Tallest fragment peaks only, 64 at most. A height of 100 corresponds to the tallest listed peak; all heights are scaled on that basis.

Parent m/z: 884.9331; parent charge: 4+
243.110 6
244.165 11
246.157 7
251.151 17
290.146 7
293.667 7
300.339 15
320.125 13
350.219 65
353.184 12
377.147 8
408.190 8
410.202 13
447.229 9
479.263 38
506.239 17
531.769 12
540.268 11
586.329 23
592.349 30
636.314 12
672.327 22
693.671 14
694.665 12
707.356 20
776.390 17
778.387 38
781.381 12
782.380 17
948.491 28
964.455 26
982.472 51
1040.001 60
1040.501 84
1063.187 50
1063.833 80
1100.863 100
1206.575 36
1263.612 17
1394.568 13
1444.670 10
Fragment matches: y31^3 at 1100.863, b30^3 at 1040.501, b3 at 350.219, y28^3 at 982.472, y30^3 at 1063.187, y7 at 778.387, b4 at 479.263, y11 at 1206.575, b5 at 592.349, y9 at 948.491, y12^2 at 672.327, y6 at 707.356, int(HI) at 251.151, y5 at 636.314, y13 at 1444.670, y2 at 290.146
Possible sequences:
- VHIEIGPDGRVTGEADVEFATHEEAVAAMSKDR (0.90)
Chemical formula: C150H238N44O53S
Calculated mass: 3535.7002 Da
Mass error: +0.9 ppm
Matched intensity: 58%
Cleavages seen: 13 of 32
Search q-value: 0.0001

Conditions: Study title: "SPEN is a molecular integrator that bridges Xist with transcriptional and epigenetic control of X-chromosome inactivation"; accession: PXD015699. The sample derives from Mus musculus. Experimental condition: material: nuclear extract; extract: GFP-trap immunoprecipitate. Digestion was done with trypsin. Acquired on Q Exactive HF-X with HCD.